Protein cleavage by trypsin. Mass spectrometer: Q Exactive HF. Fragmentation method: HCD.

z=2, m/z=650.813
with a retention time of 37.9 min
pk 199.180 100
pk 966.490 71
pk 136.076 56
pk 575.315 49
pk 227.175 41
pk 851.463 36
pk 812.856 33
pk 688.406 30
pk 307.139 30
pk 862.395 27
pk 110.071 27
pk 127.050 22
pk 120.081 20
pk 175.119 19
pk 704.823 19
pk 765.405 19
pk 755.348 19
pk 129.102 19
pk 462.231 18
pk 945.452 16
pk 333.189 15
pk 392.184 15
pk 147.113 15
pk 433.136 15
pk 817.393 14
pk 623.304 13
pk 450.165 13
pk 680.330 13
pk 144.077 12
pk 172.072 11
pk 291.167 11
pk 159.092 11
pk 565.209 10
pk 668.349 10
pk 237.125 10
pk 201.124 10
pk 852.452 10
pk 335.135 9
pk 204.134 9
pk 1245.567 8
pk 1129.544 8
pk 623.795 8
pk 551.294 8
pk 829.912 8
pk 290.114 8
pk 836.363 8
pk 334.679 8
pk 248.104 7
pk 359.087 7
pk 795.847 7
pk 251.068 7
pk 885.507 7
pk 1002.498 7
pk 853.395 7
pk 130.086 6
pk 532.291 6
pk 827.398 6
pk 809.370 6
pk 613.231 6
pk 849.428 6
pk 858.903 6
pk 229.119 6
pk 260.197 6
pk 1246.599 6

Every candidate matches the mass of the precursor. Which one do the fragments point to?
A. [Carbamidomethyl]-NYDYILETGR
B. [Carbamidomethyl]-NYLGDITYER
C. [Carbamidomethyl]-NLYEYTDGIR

[Carbamidomethyl]-NYDYILETGR, labeled A.

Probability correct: 85%
Marked peaks: y1 (175.119), y3 (333.189), y4 (462.231), y5 (575.315), y6 (688.406), y7 (851.463), y8 (966.490), y9 (1129.544), b1 (172.072), b2 (335.135), b3 (450.165), b4 (613.231), b3-NH3 (433.136), a1 (144.077), a2 (307.139), int(DYI) (392.184), Imm-Y (136.076)